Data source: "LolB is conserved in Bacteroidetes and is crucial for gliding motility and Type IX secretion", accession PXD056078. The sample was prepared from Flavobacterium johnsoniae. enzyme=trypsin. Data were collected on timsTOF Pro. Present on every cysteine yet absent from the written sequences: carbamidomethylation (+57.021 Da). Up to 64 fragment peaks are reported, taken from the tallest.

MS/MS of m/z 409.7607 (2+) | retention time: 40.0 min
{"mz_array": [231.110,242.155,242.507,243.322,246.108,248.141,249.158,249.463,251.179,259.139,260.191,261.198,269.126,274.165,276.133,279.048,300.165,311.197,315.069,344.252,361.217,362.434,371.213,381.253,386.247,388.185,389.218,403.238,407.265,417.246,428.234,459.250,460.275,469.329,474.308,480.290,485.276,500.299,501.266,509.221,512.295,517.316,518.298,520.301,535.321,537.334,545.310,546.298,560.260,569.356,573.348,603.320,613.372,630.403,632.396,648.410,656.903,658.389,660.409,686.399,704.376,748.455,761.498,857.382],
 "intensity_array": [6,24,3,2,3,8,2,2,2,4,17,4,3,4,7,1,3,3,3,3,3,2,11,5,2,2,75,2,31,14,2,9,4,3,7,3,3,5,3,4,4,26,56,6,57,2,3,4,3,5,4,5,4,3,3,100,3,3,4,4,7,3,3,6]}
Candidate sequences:
1) GLIQFIK	95%
Calculated monoisotopic mass: 817.5062 Da; Bond coverage: 4 of 6; Order not fixed by the main ion series: F5-K7
What each peak is:
648.41 → y5
389.22 → int IQF
535.32 → y4
518.30 → y4-NH3
407.27 → y3
517.32 → y4-H2O
248.14 → int QF-CO
276.13 → int QF
381.25 → y6++
761.50 → y6